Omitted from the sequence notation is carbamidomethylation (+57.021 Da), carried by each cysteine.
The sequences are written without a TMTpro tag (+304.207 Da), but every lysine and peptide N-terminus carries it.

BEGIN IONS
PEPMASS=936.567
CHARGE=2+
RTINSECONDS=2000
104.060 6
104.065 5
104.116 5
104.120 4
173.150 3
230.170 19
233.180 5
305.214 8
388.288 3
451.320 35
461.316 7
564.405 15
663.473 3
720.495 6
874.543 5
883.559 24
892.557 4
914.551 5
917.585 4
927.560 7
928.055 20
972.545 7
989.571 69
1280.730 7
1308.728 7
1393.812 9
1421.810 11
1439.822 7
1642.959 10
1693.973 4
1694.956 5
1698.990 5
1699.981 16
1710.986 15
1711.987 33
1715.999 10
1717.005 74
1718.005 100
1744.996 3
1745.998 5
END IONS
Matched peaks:
mz,ion
451.320,y1 +K
564.405,y2 +L
663.473,y3 +V
720.495,y4 +G
883.559,y5 +Y
461.316,b1 +R
874.543,b5
989.571,b6 +D
1308.728,b9 +YGV
1421.810,b10 +L
1393.812,y10-H2O
972.545,b6-NH3
1280.730,a9
927.560,precursor-H2O++
928.055,precursor-NH3++
305.214,cleaved tag
Possible sequences:
1. RTIAQDYGVLK, 0.99
Formula: C72[13C]14H144N18[15N]4O23
Monoisotopic mass: 1871.1126 Da
Matched intensity: 41%
Cleavages seen: 7 of 10
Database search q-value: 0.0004
Source protein: Peroxiredoxin-1 (PRDX1, Q06830)
Organism: Homo sapiens
Precursor neutral mass: 1871.119 Da
Stretches of unproven order: T2-Q5

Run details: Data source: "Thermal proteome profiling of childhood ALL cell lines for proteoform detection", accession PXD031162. Source organism: Homo sapiens. Thermal proteome profiling of 20 childhood B cell precursor acute lymphoblastic leukemia cell lines was used to detect functional proteoform groups from peptide melting curves and to link proteoform thermal stability to drug sensitivity. Each TMTpro 16-plex set combines eight heating temperatures (41–63 °C) of two cell lines and was deeply fractionated by HiRIEF before LC-MS/MS. Sample details: material: cells; health: childhood B cell precursor acute lymphoblastic leukemia; extract: soluble protein after heat treatment; fraction: 56. Protein digestion was performed with trypsin. Precursors were fragmented using HCD; instrument: Q Exactive HF.